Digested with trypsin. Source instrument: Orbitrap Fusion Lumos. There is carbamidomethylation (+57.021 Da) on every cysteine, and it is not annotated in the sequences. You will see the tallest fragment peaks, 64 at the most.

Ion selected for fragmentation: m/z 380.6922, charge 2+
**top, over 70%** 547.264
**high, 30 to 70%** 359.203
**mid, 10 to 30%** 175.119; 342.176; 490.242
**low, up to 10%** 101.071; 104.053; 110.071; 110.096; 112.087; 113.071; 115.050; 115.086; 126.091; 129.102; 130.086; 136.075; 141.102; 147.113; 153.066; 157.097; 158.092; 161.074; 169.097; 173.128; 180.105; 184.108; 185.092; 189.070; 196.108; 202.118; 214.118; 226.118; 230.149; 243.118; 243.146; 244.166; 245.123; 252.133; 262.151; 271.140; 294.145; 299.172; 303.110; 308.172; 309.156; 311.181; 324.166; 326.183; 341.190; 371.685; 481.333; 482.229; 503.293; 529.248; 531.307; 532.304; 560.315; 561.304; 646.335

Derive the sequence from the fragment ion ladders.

With m/z 380.6922 and charge 2+, the precursor has a neutral mass of 759.370 Da.

y series, read from the C-terminus, starting from water plus a proton (19.018):
y1 175.119: +156.101 = R
y2 262.151: +87.032 = S
y3 359.203: +97.052 = P
y4 490.242: +131.039 = M
y5 547.264: +57.022 = G
y6 646.335: +99.071 = V
Mass difference, last y ion to MH+: 114.04 = perhaps N, or G + G

b ions in order from the N-terminus, measured from a proton (1.007):
b(n) 115.050: +114.043 = perhaps N, or G + G
b(n) 214.118: +99.068 = V
b(n) 271.140: +57.022 = G

Result: [114.043 Da]VGMPSR, incomplete where a mass is shown.

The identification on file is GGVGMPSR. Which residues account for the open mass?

114.043 = GG (calculated 114.043)
Total: 759.370 Da calculated, 759.370 Da from the precursor.

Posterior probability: 0.99
Ion assignments:
175.119,y1
262.151,y2
359.203,y3
490.242,y4
547.264,y5
646.335,y6
115.050,b2
214.118,b3
271.140,b4
158.092,y1-NH3
245.123,y2-NH3
341.190,y3-H2O
342.176,y3-NH3
196.108,b3-H2O
243.146,a4
371.685,parent-H2O(2+)
129.102,internal GV-CO
157.097,internal GV
161.074,internal GM-CO
185.092,internal PS
189.070,internal GM
104.053,imm(M)
112.087,imm(R-NH3)